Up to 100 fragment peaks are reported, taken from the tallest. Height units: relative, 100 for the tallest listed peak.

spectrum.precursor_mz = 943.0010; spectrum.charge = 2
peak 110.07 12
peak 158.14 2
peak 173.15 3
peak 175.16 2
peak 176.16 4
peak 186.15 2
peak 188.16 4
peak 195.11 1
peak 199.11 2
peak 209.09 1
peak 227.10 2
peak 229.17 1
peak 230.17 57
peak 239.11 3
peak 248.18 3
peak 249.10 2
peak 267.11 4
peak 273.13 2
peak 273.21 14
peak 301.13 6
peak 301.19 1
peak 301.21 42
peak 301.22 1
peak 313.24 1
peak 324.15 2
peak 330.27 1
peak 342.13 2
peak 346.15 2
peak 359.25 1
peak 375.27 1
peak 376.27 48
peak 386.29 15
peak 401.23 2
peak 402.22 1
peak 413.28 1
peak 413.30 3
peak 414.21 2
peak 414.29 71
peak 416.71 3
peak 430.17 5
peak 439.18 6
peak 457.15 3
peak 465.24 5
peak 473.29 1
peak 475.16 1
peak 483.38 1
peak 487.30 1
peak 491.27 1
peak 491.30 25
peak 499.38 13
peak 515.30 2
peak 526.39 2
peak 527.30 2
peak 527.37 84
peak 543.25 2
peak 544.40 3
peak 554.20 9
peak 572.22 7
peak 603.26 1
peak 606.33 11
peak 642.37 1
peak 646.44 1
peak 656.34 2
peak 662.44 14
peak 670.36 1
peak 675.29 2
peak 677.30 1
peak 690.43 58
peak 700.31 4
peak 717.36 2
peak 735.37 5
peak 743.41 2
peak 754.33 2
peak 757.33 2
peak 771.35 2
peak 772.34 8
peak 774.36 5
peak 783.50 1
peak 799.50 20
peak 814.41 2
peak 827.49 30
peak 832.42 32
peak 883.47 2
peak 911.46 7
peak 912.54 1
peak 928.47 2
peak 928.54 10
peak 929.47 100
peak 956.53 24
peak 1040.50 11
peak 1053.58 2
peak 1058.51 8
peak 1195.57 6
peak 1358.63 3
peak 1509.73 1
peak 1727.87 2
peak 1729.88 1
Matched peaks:
H immonium 110.07
int(PP) 195.11
int(EP-CO) 199.11
int(EP-H2O) 209.09
int(EP) 227.10
cleaved tag 230.17
int(HE-CO) 239.11
int(HE-H2O) 249.10
int(HE) 267.11
int(YH-CO) 273.13
a1 273.21
int(YH) 301.13
b1 301.21
int(EPP) 324.15
int(PED) 342.13
y1-NH3 359.25
y1 376.27
a2 386.29
int(LYH) 414.21
b2 414.29
int(YHE) 430.17
int(PPED) 439.18
int(PEDD) 457.15
y6++ 465.24
y2-H2O 473.29
y2 491.30
a3 499.38
b7++ 527.30
b3 527.37
int(LYHE) 543.25
int(PPEDD) 554.20
y3 606.33
a4 662.44
b4 690.43
y4-H2O 717.36
y4 735.37
a5 799.50
y5-H2O 814.41
b5 827.49
y5 832.42
y6-H2O 911.46
a6 928.54
y6 929.47
b6 956.53
y7-H2O 1040.50
b7 1053.58
y7 1058.51
y8 1195.57
y9 1358.63
b11 1509.73
Top hit: (tmt)-ALLYHEPPEDDK(tmt) 99%
Precursor mass error: -8.5 ppm | Share of listed intensity explained: 89% | Measured neutral mass: 1883.987 Da | Termini: one end was not made by the enzyme

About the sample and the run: Cleavage enzyme: trypsin. Acquired with HCD fragmentation.